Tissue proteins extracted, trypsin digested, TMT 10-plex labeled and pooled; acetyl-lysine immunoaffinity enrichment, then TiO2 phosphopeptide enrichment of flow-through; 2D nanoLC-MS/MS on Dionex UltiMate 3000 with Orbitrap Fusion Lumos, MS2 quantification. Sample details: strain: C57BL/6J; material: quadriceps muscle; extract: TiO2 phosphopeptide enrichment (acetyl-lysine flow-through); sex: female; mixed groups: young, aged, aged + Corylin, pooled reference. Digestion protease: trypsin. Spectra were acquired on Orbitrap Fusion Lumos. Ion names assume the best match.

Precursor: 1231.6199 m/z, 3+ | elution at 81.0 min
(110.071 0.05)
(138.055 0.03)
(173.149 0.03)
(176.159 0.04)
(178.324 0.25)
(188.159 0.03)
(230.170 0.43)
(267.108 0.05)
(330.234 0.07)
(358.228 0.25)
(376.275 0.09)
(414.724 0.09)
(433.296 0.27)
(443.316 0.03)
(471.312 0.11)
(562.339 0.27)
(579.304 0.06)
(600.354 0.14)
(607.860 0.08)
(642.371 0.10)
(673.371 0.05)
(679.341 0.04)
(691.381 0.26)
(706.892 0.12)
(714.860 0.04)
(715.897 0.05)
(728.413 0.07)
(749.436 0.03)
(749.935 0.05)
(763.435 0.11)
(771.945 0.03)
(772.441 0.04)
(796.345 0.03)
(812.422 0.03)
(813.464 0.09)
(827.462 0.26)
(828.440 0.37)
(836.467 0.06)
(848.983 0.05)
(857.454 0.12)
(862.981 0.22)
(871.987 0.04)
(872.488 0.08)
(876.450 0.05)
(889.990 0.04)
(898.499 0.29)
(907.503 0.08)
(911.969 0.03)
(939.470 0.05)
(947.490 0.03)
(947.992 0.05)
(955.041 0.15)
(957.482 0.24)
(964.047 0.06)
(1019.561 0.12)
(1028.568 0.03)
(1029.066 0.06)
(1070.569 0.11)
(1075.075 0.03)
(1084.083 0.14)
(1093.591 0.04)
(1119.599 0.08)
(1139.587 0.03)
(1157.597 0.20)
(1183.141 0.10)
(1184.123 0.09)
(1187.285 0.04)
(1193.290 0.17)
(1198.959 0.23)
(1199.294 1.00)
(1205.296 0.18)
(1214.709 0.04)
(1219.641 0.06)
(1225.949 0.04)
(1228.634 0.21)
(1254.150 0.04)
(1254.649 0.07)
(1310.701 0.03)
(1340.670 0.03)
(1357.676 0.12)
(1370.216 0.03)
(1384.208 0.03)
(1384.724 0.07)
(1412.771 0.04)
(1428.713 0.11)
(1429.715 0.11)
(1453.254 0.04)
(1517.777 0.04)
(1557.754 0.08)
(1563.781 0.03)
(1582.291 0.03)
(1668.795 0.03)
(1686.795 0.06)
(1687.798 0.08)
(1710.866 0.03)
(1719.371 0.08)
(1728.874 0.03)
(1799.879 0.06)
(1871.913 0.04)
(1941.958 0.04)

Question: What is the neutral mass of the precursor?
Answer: 3691.838 Da, i.e. (m/z − 1.00728) × 3.

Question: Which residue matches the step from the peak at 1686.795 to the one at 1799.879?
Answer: Gap: 113.084 | Match: leucine or isoleucine (L/I) | Residue mass: 113.084

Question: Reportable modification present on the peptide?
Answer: Yes. Modification entry: a TMT 6/10/11-plex tag on the N-terminus, a TMT 6/10/11-plex tag on K6, phosphorylation on S7 and a TMT 6/10/11-plex tag on K26.

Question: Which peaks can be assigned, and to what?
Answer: 110.071 imm(H), 230.170 tag ion, 267.108 int. EH, 330.234 a1, 358.228 b1, 376.275 y1, 414.724 y5^2+, 433.296 y2, 443.316 a2, 471.312 b2, 562.339 y3, 579.304 y8^2+, 600.354 b3, 607.860 b6^2+, 642.371 b7-98^2+, 673.371 y4-18, 679.341 y10^2+, 691.381 y4, 706.892 b8-98^2+, 714.860 y11^2+, 728.413 b4, 763.435 b9-98^2+, 812.422 b9^2+, 827.462 b10-98^2+, 828.440 y5, 857.454 b5, 862.981 b11-98^2+, 876.450 b10^2+, 898.499 b12-98^2+, 911.969 b11^2+, 939.470 y6-18, 947.490 b12^2+, 947.992 b12^2+ isotope, 955.041 b13-98^2+, 957.482 y6, 1019.561 b14-98^2+, 1070.569 y7, 1084.083 b15-98^2+, 1119.599 b16-98^2+, 1139.587 y8-18, 1157.597 y8, 1184.123 b17-98^2+, 1198.959 p-98^3+, 1214.709 b6, 1219.641 b18-98^2+, 1225.949 p-17^3+, 1228.634 y9, 1357.676 y10, 1412.771 b8-98, 1428.713 y11, 1429.715 y11 isotope, 1557.754 y12, 1668.795 y13-18, 1686.795 y13, 1687.798 y13 isotope, 1799.879 y14, 1941.958 y16

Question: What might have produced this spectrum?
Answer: (tmt)-QIEQEK(tmt)S(ph)ELQAALEEAEASLEHEEGK(tmt)
Estimated probability: 0.99

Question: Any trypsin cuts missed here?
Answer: 1 altogether: after K6.

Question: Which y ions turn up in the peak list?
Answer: y1, y2, y3, y4, y5, y6, y7, y8, y9, y10, y11, y12, y13, y14 and y16.

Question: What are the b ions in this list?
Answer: b1, b2, b3, b4, b5, b6, b9, b10, b11 and b12.